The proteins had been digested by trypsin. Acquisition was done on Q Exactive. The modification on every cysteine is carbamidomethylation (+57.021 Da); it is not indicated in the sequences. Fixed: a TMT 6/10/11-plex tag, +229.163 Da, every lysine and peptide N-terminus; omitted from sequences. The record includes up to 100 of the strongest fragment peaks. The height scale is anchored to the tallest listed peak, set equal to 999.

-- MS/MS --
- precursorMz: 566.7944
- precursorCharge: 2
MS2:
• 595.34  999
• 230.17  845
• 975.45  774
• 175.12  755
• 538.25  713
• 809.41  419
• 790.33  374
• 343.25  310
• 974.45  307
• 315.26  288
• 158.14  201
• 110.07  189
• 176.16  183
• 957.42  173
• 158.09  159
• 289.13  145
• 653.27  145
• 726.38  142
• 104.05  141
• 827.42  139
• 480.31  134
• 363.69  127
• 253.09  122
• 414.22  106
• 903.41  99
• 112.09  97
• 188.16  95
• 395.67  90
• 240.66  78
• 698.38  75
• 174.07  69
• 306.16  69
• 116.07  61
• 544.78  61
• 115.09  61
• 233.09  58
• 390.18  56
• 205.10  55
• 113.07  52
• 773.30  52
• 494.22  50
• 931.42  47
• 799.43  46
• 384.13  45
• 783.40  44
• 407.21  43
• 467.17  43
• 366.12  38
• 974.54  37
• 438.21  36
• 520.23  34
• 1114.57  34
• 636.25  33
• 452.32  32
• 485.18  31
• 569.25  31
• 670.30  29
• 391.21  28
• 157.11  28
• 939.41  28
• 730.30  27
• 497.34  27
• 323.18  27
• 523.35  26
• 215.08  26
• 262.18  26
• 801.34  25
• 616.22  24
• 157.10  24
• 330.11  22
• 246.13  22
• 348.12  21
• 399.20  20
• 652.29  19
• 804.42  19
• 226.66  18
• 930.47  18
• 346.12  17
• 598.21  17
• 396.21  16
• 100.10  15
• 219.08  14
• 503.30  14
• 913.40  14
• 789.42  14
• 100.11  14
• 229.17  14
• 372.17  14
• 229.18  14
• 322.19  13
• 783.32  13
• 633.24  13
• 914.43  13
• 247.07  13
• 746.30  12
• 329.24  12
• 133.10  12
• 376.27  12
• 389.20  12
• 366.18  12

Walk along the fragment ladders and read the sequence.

At charge 2+, a precursor m/z of 566.7944 gives a neutral mass of 1131.574 Da.

The y series goes from the C-terminus, and its starting value is water plus a proton (19.018):
y1 175.12: +156.10 = R
y2 306.16: +131.04 = M
y3 407.21: +101.05 = T
y4 538.25: +131.04 = M
y5 653.27: +115.02 = D
y6 790.33: +137.06 = H
End of the y ladder to MH+: 342.25 = L/I with the terminal +229.16

b ladder, read from the N-terminal end, beginning with a proton (1.007):
b1 343.25: +342.24 = L/I with the terminal +229.16
b2 480.31: +137.06 = H
b3 595.34: +115.03 = D
b4 726.38: +131.04 = M
b5 827.42: +101.04 = T
Last b ion to whole peptide (MH+, less water): 287.15 = a gap, perhaps M + R

The spectrum is assigned to IHDMTMR, calculated mass 1131.573 Da. Note that the steps do not separate L from I.

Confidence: 0.99
Matched peaks:
* 104.05 = M immonium
* 110.07 = H immonium
* 112.09 = R-NH3 immonium
* 157.11 = y1-H2O+
* 158.09 = y1-NH3+
* 175.12 = y1+
* 205.10 = int. MT-CO
* 215.08 = int. MT-H2O
* 219.08 = int. DM-CO
* 230.17 = whole tag
* 233.09 = int. MT
* 247.07 = int. DM
* 253.09 = int. HD
* 289.13 = y2-NH3+
* 306.16 = y2+
* 315.26 = a1+
* 330.11 = int. DMT-H2O
* 343.25 = b1+
* 348.12 = int. DMT
* 363.69 = b4++
* 384.13 = int. HDM
* 389.20 = y3-H2O+
* 390.18 = y3-NH3+
* 395.67 = y6++
* 407.21 = y3+
* 414.22 = b5++
* 452.32 = a2+
* 480.31 = b2+
* 485.18 = int. HDMT
* 520.23 = y4-H2O+
* 538.25 = y4+
* 595.34 = b3+
* 636.25 = y5-NH3+
* 653.27 = y5+
* 698.38 = a4+
* 726.38 = b4+
* 773.30 = y6-NH3+
* 790.33 = y6+
* 799.43 = a5+
* 809.41 = b5-H2O+
* 827.42 = b5+